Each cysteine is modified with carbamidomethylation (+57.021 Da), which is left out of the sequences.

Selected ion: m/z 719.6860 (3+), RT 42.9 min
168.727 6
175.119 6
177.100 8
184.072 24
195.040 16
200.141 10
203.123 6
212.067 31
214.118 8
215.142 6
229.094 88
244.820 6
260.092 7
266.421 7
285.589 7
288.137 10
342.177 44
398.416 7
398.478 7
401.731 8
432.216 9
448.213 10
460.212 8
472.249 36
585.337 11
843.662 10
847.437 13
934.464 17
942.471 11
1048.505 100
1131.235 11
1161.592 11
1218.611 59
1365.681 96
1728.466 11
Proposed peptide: NNLYGMVFGLNSFDITSHK
Conf.: 0.99
Precursor error: +0.0 ppm | Intensity explained: 72% | Bond coverage: 10 of 18 | Measured neutral mass: 2156.036 Da | Residues the ladder does not order: Y4-V7, F13-D14, T16-K19
Ions assigned: y3-H2O++ 177.100, b2-NH3 212.067, b2 229.094, int GMV 288.137, b3 342.177, y4 472.249, y5 585.337, y7 847.437, y8 934.464, y9 1048.505, y10 1161.592, y11 1218.611, y12 1365.681

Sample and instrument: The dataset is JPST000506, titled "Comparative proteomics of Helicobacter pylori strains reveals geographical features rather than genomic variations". Sample details: organism: Helicobacter pylori. Proteins were cut into peptides with trypsin.